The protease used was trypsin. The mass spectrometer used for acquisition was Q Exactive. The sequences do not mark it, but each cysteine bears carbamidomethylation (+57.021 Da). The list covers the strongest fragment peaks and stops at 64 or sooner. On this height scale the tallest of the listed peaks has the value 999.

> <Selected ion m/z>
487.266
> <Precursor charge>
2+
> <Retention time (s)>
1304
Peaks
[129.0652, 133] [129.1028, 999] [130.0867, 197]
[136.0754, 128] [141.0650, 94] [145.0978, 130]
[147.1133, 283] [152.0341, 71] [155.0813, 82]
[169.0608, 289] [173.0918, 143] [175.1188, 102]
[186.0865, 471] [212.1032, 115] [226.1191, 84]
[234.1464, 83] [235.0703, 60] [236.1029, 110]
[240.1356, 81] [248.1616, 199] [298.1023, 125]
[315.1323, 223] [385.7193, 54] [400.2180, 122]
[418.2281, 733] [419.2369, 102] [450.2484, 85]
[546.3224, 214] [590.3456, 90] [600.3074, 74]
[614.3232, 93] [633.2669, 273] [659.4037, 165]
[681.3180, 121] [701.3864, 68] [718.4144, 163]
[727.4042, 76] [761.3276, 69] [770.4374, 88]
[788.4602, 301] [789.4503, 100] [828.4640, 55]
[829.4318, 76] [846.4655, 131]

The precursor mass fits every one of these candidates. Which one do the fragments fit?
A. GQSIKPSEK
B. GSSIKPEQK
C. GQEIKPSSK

C = GQEIKPSSK. Matched b and y fragment ions: 3 for A, 1 for B and 8 for C.

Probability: 0.99
What each peak is:
  129.1028 y1-H2O
  130.0867 y1-NH3
  147.1133 y1
  169.0608 b2-NH3
  186.0865 b2
  234.1464 y2
  298.1023 b3-NH3
  315.1323 b3
  385.7193 y7-H2O 2+
  400.2180 y4-H2O
  418.2281 y4
  450.2484 y8-NH3 2+
  546.3224 y5
  659.4037 y6
  770.4374 y7-H2O
  788.4602 y7